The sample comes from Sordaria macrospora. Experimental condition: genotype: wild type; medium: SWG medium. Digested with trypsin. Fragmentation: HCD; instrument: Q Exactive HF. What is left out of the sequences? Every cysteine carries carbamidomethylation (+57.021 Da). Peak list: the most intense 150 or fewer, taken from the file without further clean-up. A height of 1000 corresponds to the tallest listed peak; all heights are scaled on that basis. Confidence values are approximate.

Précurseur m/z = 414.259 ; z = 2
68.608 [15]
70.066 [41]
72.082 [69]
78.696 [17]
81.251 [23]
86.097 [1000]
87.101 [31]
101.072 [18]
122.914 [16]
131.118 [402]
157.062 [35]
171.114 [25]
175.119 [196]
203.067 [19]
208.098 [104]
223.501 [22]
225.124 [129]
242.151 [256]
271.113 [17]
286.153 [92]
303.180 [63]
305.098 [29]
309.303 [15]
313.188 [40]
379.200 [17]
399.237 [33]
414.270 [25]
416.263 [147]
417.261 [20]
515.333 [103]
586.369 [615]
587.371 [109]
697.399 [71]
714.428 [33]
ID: LQAVLQR
Est. probability: 99%
Lower-ranked matches: nothing close
Molecular formula: C36H66N12O10
Theoretical neutral mass: 826.5025 Da
Matched intensity: 79%
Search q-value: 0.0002
Order taken from the database: none
Fragment ions:
72.082,imm V
86.097,imm L/I
87.101,imm L/I isotope
101.072,imm Q
171.114,int(AV)
175.119,y1
225.124,b2-NH3
242.151,b2
286.153,y2-NH3
303.180,y2
313.188,b3
399.237,y3-NH3
416.263,y3
515.333,y4
586.369,y5
587.371,y5 isotope
697.399,y6-NH3
714.428,y6